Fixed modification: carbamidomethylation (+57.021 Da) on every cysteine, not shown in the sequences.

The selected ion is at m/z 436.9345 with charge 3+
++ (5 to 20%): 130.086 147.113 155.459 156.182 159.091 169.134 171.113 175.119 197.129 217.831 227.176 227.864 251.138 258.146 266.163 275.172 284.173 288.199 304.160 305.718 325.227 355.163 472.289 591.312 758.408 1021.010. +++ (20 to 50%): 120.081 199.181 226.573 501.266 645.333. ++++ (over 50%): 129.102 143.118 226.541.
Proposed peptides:
1) GLPVKVTIPEQK	fairly high
Modifications: none; Error: +0.3 ppm; Explained intensity: 39%; Cleavages seen: 4 of 11; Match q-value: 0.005; Precursor neutral mass: 1307.782 Da; Order not shown by the fragments: G1-L2, P3-I8, P9-E10
Assignments:
143.118: a2
129.102: y1-18
501.266: y4
147.113: y1
171.113: b2
275.172: y2
130.086: y1-17
251.138: y4^2
258.146: y2-17
355.163: int. PEQ

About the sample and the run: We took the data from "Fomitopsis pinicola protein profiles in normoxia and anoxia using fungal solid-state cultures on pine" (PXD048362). Sample source (organism): Fomitopsis pinicola. Proteolysis was carried out with trypsin. Note that the instrument was Orbitrap Exploris 480.